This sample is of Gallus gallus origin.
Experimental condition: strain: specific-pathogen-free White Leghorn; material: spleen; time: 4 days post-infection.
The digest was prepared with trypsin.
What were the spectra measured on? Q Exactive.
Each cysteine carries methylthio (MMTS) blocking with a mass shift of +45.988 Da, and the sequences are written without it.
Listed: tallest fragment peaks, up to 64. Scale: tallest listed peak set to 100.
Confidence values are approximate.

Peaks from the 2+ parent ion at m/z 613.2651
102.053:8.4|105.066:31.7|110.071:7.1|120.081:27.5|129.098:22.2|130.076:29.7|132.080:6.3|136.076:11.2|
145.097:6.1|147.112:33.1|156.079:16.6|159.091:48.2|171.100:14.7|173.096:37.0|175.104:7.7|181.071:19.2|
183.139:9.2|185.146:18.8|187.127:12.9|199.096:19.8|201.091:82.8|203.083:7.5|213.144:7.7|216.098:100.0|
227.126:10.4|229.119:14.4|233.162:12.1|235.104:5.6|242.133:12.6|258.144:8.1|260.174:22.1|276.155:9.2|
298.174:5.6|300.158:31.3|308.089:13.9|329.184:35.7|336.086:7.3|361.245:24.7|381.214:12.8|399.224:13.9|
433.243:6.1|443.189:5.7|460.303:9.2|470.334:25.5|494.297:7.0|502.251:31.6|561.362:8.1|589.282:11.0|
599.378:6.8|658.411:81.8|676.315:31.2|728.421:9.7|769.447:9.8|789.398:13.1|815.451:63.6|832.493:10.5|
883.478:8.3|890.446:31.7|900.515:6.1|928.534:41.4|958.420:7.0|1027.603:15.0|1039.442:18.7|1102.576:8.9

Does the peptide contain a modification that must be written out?
The answer is no.

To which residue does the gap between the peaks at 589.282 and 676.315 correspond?
The residue mass of serine (S) is 87.032, which matches the gap of 87.033.

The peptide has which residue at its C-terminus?
It is lysine (K).

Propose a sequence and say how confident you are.
WCTISSPEEK
How sure: firm, 99%
Other candidates: none found

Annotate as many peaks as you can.
y(1) at 147.11 | imm(W) at 159.09 | y(2)-H2O at 258.14 | y(2) at 276.16 | a(2) at 308.09 | b(2) at 336.09 | y(4) at 502.25 | y(5) at 589.28 | y(6) at 676.32 | y(7) at 789.40 | y(8) at 890.45 | y(9) at 1039.44

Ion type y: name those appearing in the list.
y1, y2, y4, y5, y6, y7, y8 and y9.

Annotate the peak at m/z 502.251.
Peak m/z 502.251 -> y(4): the last 4 residues (PEEK), charge 1+.

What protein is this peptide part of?
Ovotransferrin (P02789), residues 28 to 37 (shared; other genes: 2).

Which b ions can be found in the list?
b2.